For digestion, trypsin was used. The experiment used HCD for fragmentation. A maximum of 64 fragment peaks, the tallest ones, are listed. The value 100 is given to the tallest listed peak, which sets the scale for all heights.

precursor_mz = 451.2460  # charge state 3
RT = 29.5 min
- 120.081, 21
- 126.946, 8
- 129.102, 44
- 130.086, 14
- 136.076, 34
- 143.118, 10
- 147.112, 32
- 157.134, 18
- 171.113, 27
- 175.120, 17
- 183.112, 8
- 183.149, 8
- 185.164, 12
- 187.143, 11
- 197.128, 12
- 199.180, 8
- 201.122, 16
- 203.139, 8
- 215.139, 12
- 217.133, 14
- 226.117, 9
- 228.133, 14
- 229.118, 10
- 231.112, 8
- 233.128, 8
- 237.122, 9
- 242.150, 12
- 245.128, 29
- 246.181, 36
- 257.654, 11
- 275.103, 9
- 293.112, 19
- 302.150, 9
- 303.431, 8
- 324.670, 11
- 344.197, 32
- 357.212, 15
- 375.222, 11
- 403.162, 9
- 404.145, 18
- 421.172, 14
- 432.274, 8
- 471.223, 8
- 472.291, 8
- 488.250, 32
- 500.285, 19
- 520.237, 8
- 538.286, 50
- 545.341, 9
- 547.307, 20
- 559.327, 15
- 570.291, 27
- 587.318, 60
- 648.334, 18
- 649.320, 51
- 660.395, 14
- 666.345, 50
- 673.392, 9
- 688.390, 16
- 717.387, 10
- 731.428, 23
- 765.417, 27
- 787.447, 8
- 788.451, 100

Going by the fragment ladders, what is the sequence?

From precursor m/z 451.2460 and charge 3+, the neutral mass comes to 1350.716 Da.

y ladder (C-terminus first), start = water + proton (19.018):
y1 147.112: +128.094 = K
y2 246.181: +99.069 = V
y3 375.222: +129.041 = E
y4 538.286: +163.064 = Y
y5 666.345: +128.059 = Q
y6 765.417: +99.072 = V
From the last y ion to the whole peptide (MH+): 586.31 = an unresolved gap

Reading the b ions from the N-terminus, with a proton (1.007) as the start:
b? 488.250: +487.243 = an unresolved gap
b? 587.318: +99.068 = V

So far the sequence reads (487.243 Da)VVQYEVK, with masses in place of the unread parts.

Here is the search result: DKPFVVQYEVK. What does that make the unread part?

DKPF weighs 487.243, for the gap of 487.243.
Peptide mass: 1350.718 Da (calculated).

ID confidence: confident
Peak identities: 120.081 = immonium F | 129.102 = y1-H2O | 130.086 = y1-NH3 | 136.076 = immonium Y | 147.112 = y1 | 201.122 = int(EV-CO) | 217.133 = int(PF-CO) | 226.117 = b2-H2O | 228.133 = int(VQ) | 229.118 = int(EV) | 245.128 = int(PF) | 246.181 = y2 | 275.103 = int(YE-H2O) | 293.112 = int(YE) | 324.670 = y5-H2O 2+ | 344.197 = int(PFV) | 357.212 = y3-H2O | 375.222 = y3 | 403.162 = int(QYE-H2O) | 421.172 = int(QYE) | 471.223 = b4-NH3 | 472.291 = int(KPFV) | 488.250 = b4 | 520.237 = int(VQYE) | 538.286 = y4 | 570.291 = b5-NH3 | 587.318 = b5 | 648.334 = y5-H2O | 649.320 = y5-NH3 | 666.345 = y5 | 765.417 = y6